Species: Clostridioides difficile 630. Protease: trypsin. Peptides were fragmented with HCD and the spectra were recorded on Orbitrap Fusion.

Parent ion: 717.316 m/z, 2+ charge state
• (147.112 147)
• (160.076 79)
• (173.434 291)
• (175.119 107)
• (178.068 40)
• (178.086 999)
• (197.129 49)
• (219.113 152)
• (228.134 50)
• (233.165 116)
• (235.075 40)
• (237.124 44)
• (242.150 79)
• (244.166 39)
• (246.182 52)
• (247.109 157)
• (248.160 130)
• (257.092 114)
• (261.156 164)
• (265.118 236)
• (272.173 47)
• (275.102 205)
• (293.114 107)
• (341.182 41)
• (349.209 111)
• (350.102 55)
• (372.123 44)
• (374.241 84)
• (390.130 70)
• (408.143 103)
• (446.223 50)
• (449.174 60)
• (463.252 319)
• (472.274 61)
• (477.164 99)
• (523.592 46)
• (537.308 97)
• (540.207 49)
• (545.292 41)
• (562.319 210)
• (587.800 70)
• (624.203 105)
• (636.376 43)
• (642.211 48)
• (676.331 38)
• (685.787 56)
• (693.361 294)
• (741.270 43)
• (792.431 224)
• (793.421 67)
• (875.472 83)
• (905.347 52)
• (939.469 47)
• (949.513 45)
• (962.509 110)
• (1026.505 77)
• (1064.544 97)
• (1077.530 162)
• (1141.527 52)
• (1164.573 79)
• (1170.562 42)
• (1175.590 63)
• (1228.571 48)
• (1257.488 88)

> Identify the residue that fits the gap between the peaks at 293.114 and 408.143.
A gap of 115.029 fits aspartate (D), residue mass 115.027.

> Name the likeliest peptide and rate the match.
(ac)-YSDSM(ox)VMVNTTK (fairly high, 90%)

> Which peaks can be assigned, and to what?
[(147.11, "y1"), (178.09, "a1"), (235.08, "int(SM(ox))"), (248.16, "y2"), (265.12, "a2"), (275.10, "b2-H2O"), (293.11, "b2"), (349.21, "y3"), (350.10, "int(DSM(ox))"), (390.13, "b3-H2O"), (408.14, "b3"), (446.22, "y4-NH3"), (449.17, "int(DSM(ox)V)"), (463.25, "y4"), (477.16, "b4-H2O"), (545.29, "y5-NH3"), (562.32, "y5"), (624.20, "b5-H2O"), (642.21, "b5"), (676.33, "y6-NH3"), (693.36, "y6"), (741.27, "b6"), (792.43, "y7"), (875.47, "y8-CH4SO"), (939.47, "y8"), (1026.51, "y9"), (1077.53, "y10-CH4SO"), (1141.53, "y10"), (1228.57, "y11")]

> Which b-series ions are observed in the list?
b2, b3, b5 and b6.